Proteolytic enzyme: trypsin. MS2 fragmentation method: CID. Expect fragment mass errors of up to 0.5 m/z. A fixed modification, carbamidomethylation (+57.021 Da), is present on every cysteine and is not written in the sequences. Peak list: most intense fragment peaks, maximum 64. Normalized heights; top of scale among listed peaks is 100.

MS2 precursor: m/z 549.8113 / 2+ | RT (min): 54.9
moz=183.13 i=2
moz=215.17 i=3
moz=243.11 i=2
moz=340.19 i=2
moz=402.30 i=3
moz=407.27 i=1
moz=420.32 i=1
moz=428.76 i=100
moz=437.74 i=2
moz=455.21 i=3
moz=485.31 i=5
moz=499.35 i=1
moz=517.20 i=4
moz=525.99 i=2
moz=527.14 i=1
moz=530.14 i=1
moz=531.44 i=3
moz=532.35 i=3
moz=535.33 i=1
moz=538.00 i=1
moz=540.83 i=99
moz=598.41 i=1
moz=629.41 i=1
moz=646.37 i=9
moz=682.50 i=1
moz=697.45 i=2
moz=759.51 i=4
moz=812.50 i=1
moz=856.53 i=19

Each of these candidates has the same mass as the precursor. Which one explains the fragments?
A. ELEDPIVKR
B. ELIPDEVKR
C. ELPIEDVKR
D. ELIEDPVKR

C: ELPIEDVKR.

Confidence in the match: near certain
Annotated peaks: 428.76 y7²⁺; 540.83 parent-H2O²⁺; 856.53 y7; 646.37 y5; 485.31 y8²⁺; 517.20 y4; 759.51 y6; 402.30 y3; 215.17 a2